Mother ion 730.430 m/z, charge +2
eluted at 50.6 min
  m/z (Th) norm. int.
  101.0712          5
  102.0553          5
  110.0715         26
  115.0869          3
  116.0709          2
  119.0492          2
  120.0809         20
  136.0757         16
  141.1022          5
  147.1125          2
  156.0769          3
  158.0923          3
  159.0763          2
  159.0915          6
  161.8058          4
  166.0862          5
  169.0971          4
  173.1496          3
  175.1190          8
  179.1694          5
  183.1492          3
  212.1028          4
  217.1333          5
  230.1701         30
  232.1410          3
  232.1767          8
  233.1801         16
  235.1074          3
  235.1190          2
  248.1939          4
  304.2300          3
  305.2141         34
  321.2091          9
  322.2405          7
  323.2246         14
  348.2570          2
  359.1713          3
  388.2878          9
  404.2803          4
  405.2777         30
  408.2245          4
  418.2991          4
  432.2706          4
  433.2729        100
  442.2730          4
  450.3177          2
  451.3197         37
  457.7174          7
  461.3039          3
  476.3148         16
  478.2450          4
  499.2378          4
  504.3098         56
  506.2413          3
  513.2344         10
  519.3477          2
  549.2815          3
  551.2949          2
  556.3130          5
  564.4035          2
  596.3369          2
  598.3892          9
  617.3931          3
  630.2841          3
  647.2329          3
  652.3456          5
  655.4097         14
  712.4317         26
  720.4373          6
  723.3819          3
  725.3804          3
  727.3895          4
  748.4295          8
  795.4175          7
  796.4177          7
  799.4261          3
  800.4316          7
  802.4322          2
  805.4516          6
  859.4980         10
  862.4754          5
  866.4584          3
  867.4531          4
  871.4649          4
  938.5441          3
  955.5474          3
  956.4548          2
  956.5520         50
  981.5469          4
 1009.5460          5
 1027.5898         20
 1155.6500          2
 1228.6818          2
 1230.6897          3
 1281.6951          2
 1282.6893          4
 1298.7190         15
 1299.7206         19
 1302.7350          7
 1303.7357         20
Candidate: (tmtpro)-QAPFGGFK(tmtpro)
Confidence: confident
Mods: a TMTpro tag on the N-terminus and a TMTpro tag on K8
Formula: C57[13C]14H108N12[15N]4O16
Calculated mass: 1458.8480 Da
Backbone bonds with an ion: 7 of 7
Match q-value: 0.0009
From protein: Retinaldehyde dehydrogenase 3 (ALDH1A3, P47895)
Protein positions: 474-481
Taxon: Homo sapiens
Measured neutral mass: 1458.845 Da
Cleavage: one end was not made by the enzyme
Assigned peaks: {"101.0712": "immonium Q", "120.0809": "immonium F", "141.1022": "internal-AP-CO", "169.0971": "internal-AP", "305.2141": "tag ion", "359.1713": "internal-PFGG", "405.2777": "a1", "433.2729": "b1", "451.3197": "y1", "476.3148": "a2", "504.3098": "b2", "506.2413": "internal-PFGGF", "598.3892": "y2", "655.4097": "y3", "712.4317": "y4", "720.4373": "a4", "748.4295": "b4", "805.4516": "b5", "859.4980": "y5", "862.4754": "b6", "956.5520": "y6", "981.5469": "a7", "1009.5460": "b7", "1027.5898": "y7"}

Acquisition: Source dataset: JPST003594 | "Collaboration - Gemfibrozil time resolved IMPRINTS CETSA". The origin of the sample is Homo sapiens. Recorded for this sample: strain: PC3; fraction: 18. The digestion used trypsin. Fragmentation was carried out by HCD, with Q Exactive as the instrument.